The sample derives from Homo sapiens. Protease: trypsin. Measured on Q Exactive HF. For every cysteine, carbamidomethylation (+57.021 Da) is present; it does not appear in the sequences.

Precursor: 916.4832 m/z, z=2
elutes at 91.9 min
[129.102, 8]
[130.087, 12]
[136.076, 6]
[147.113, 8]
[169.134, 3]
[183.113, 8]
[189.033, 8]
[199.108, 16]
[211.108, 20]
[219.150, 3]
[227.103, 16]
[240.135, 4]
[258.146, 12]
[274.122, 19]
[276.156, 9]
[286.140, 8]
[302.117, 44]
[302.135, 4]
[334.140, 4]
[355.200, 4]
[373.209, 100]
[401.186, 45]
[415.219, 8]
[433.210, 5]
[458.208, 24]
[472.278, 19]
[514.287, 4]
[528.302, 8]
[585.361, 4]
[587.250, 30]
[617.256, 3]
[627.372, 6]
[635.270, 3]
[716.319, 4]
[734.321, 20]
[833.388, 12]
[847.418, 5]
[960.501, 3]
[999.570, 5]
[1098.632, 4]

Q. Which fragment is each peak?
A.
373.209,y_3
401.186,b_3
302.117,b_2
587.250,b_5
458.208,b_4
734.321,b_6
274.122,a_2
472.278,y_4
227.103,internal-PE
199.108,internal-PE-CO
258.146,y_2-H2O
833.388,b_7
130.087,y_1-NH3
276.156,y_2
286.140,internal-VGE
147.113,y_1
415.219,internal-SDVL
129.102,y_1-H2O
189.033,b_1
999.570,y_9
433.210,internal-VGEF
302.135,internal-VSD
334.140,internal-GEF
355.200,y_3-H2O
585.361,y_5

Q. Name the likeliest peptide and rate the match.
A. (fo)-CLVGEFVSDVLLVPEK [0.90]

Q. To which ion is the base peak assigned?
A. The signal at m/z 373.209 is annotated y_3: the last 3 residues (PEK), charge 1+.

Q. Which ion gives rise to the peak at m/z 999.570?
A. The ion y_9 gives the peak at m/z 999.570; it corresponds to the last 9 residues (SDVLLVPEK), charge 1+.